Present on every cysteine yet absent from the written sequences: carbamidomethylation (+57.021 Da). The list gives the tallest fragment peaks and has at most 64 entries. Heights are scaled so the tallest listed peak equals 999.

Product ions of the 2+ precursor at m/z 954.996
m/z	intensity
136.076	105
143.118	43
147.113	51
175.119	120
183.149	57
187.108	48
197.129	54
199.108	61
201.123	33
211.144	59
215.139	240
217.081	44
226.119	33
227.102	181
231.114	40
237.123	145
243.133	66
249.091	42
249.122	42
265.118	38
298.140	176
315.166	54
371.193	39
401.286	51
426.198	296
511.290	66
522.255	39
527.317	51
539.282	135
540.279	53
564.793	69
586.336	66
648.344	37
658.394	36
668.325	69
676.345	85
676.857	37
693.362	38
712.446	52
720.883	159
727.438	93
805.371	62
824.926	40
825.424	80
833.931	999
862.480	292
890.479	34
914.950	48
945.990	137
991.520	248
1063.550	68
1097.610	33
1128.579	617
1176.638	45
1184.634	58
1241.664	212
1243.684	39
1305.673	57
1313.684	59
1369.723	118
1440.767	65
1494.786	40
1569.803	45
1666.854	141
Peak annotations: y1 175.119, int IP-CO 183.149, int PE-CO 199.108, int IP 211.144, a2 215.139, int PE 227.102, b2 243.133, int PEA 298.140, int QEL 371.193, y3 401.286, int PEAQ 426.198, b5-H2O 522.255, int PEAQI 539.282, y9^2 564.793, y5 658.394, b6 668.325, int PEAQIH 676.345, y11-NH3^2 676.857, y12^2 720.883, y14-H2O^2 824.926, y14-NH3^2 825.424, y14^2 833.931, y7 862.480, y15^2 890.479, parent-H2O^2 945.990, y8 991.520, y9 1128.579, y10 1241.664, y11 1369.723, y12 1440.767, y13 1569.803, y14 1666.854
Potential peptides:
- EIPEAQIHEGFQELLR: 0.99
PTMs: none; Bonds covered: 12 of 15; From protein: Alpha-1-antitrypsin (SERPINA1, P01009); Protein's organism: Homo sapiens; Precursor neutral mass: 1907.977 Da; Cleavage: one end was not made by the enzyme; Order not shown by the fragments: G10-F11, Q12-E13

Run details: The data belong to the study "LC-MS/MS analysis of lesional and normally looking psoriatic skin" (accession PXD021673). This one is from Homo sapiens. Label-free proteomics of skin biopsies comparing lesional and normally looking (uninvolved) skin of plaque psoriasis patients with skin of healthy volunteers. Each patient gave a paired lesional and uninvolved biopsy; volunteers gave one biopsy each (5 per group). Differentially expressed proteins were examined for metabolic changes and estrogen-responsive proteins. Punch biopsies homogenised in liquid nitrogen, SDC lysis with TCEP/chloroacetamide, trypsin digestion, SDB-RPS StageTip cleanup; nano-LC on C18 column (55 min gradient), Q Exactive Plus DDA with HCD, label-free MaxQuant quantification. Sample conditions: material: healthy skin; clinical group: healthy volunteer. Cleaved with trypsin. Fragmentation technique: HCD.